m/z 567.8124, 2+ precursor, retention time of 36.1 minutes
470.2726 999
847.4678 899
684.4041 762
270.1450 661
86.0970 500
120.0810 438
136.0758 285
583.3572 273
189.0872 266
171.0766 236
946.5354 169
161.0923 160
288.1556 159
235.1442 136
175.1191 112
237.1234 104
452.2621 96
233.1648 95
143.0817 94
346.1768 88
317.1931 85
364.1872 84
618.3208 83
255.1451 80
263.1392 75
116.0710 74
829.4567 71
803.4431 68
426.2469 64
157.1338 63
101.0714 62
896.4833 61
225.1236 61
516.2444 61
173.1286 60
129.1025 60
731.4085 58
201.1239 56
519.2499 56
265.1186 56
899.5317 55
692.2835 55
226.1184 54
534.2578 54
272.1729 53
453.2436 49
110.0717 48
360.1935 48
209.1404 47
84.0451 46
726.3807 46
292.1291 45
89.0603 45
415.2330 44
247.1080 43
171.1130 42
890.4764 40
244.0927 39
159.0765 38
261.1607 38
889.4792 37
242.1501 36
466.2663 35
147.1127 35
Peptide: STVYTIPTPR
Match probability: 99%
PTMs: none; Molecular formula: C51H83N13O16; Monoisotopic mass: 1133.6081 Da; Cleavages seen: 7 of 9; Species: Synechocystis sp.; Measured neutral mass: 1133.610 Da
Matched peaks: 470.2726 (y4), 847.4678 (y7), 684.4041 (y6), 270.1450 (b3-H2O), 86.0970 (immonium L/I), 136.0758 (immonium Y), 583.3572 (y5), 189.0872 (b2), 171.0766 (b2-H2O), 946.5354 (y8), 161.0923 (a2), 288.1556 (b3), 235.1442 (int VY-CO), 175.1191 (y1), 237.1234 (int YT-CO), 452.2621 (y4-H2O), 346.1768 (int TVY-H2O), 364.1872 (int TVY), 255.1451 (y2-NH3), 263.1392 (int VY), 829.4567 (y7-H2O), 173.1286 (int TV-CO), 201.1239 (int TV), 265.1186 (int YT), 534.2578 (b5-H2O), 272.1729 (y2), 453.2436 (y4-NH3), 415.2330 (y7-H2O++), 247.1080 (int YT-H2O)

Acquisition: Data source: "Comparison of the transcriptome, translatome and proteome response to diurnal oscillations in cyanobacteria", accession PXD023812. Taxonomy: Synechocystis sp. PCC 6803 substr. GT-I. Recorded for this sample: strain: PCC 6803 substrain GT-I; material: cells; medium: BG-11; setting: turbidostat photobioreactor, artificial day-night light regime, 7% CO2. The digest was prepared with trypsin. Fragmentation: HCD; instrument: Q Exactive HF.